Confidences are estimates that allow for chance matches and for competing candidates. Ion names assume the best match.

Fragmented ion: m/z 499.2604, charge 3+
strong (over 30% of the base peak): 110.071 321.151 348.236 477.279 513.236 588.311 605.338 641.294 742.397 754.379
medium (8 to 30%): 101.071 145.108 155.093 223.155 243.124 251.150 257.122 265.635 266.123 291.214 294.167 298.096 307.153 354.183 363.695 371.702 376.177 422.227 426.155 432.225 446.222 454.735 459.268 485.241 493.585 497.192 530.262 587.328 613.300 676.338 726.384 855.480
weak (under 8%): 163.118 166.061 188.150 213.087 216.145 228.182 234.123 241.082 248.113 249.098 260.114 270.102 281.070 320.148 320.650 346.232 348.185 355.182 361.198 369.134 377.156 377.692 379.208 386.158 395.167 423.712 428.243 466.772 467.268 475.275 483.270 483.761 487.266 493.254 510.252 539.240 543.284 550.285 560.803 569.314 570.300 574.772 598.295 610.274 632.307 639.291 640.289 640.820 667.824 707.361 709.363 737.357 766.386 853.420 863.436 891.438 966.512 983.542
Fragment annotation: 291.214 (y1), 348.236 (y2), 477.279 (y3), 605.338 (y4), 742.397 (y5), 371.702 (y5^2), 855.480 (y6), 428.243 (y6^2), 983.542 (y7), 560.803 (y8^2), 640.820 (y9^2), 216.145 (b1), 376.177 (b2), 513.236 (b3), 257.122 (b3^2), 641.294 (b4), 321.151 (b4^2), 754.379 (b5), 377.692 (b5^2), 891.438 (b6), 446.222 (b6^2), 510.252 (b7^2), 574.772 (b8^2), 459.268 (y3-18), 587.328 (y4-18), 588.311 (y4-17), 294.167 (y4-18^2), 966.512 (y7-17), 483.270 (y7-18^2), 483.761 (y7-17^2), 632.307 (y9-17^2), 248.113 (b3-18^2), 737.357 (b5-17), 188.150 (a1), 348.185 (a2), 485.241 (a3), 613.300 (a4), 726.384 (a5), 493.254 (prec-18^3), 493.585 (prec-17^3), 223.155 (internal-LH-28), 251.150 (internal-LH), 266.123 (internal-HQ), 270.102 (internal-C[Carbamidomethyl]H-28), 298.096 (internal-C[Carbamidomethyl]H), 377.156 (internal-HQE-18), 379.208 (internal-HQL), 395.167 (internal-HQE), 426.155 (internal-C[Carbamidomethyl]HQ), 539.240 (internal-C[Carbamidomethyl]HQL), 101.071 (immonium Q), 110.071 (immonium H), 145.108 (cleaved tag)
Best candidate: [iTRAQ4plex]-AC[Carbamidomethyl]HQLHQEGK[iTRAQ4plex]
Chance of being right: 99%
Molecular formula: C57[13C]6H102N20[15N]2O18S
Explained intensity: 77%
Cleavages seen: 9 of 9
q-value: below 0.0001
Source protein: Aflatoxin B1 aldehyde reductase member 2 (Akr7a2, Q8CG76)
Species: Mus musculus
Precursor neutral mass: 1494.759 Da
Stretches of unproven order: none

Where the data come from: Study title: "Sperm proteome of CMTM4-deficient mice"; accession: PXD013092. The sample was sourced from Mus musculus. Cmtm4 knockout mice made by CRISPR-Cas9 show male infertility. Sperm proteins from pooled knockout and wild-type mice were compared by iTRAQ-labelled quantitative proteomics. Conditions of this sample: material: sperm; itraq mix: Cmtm4 knockout and wild type. Digested with trypsin. Tandem mass spectra were obtained on Q Exactive.